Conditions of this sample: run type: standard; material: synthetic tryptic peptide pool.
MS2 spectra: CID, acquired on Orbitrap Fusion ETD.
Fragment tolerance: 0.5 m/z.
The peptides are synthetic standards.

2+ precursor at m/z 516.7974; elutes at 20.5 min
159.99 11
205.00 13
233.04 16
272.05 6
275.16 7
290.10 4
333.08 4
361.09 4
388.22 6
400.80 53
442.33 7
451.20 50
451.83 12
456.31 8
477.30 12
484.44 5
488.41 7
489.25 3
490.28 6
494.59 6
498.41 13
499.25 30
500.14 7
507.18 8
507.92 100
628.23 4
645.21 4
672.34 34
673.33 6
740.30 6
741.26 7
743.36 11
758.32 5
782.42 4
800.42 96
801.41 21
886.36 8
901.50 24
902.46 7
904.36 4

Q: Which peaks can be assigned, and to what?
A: {"y2 +KK": 275.16, "y3 +L": 388.22, "y6 +GNI": 672.34, "y7 +A": 743.36, "y8 +G": 800.42, "y8(2+)": 400.80, "y9 +T": 901.50, "y9(2+)": 451.20, "b2 +MT": 233.04, "b3 +G": 290.10, "b4 +A": 361.09, "b7 +GNI": 645.21, "b8 +L": 758.32, "b9 +K": 886.36, "y8-H2O": 782.42, "b3-H2O": 272.05, "b7-NH3": 628.23, "b8-H2O": 740.30, "b8-NH3": 741.26, "a2": 205.00, "a4": 333.08, "p-H2O(2+)": 507.92, "y6+i": 673.33, "y8+i": 801.41, "y9+i": 902.46}

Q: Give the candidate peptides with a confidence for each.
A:
- MTGAGNILKK | 99%

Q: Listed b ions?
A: b2, b3, b4, b7, b8 and b9.

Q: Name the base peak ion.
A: That's p-H2O(2+) at m/z 507.92, in other words the whole peptide after loss of water.

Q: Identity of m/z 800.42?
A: It is y8 at m/z 800.42: the last 8 residues (GAGNILKK), charge 1+.